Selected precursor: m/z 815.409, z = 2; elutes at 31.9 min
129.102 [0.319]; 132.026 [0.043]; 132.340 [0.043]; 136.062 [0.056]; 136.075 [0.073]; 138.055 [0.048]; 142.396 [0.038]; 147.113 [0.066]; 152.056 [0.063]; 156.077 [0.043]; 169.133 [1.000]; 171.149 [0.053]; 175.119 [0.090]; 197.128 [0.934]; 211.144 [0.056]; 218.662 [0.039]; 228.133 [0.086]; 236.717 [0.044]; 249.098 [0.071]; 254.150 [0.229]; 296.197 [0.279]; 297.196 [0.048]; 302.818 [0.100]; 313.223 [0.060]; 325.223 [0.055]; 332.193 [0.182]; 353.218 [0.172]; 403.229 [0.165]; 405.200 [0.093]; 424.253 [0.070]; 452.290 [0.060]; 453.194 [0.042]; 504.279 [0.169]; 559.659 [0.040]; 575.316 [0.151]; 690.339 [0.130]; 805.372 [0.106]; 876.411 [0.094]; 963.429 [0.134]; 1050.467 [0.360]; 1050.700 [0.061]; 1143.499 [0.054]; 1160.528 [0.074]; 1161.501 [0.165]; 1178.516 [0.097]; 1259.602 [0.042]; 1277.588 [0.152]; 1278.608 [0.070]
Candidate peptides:
  GVPVVQSSADDATAGQK (99%)
Modified residues: none
Elemental formula: C67H112N20O27
Theoretical neutral mass: 1628.8006 Da
Explained intensity: 80%
Backbone bonds with an ion: 13 of 16
Observed mass: 1628.803 Da
Residues the ladder does not order: G1-P3, G15-Q16
Ion assignments:
129.10	a2
147.11	y1
169.13	internal VP-CO
197.13	internal VP
228.13	internal VQ
254.15	b3
296.20	internal VPV
325.22	a4
332.19	y3
353.22	b4
403.23	y4
424.25	internal PVVQ
452.29	b5
504.28	y5
575.32	y6
690.34	y7
805.37	y8
876.41	y9
963.43	y10
1050.47	y11
1160.53	y12-H2O
1161.50	y12-NH3
1178.52	y12
1259.60	y13-H2O
1277.59	y13

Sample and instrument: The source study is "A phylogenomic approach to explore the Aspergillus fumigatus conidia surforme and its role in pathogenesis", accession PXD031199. Sample details: material: conidial surface peptides (trypsin shaving); medium: potato dextrose agar. Digestion was done with trypsin. Acquisition instrument: Q Exactive HF.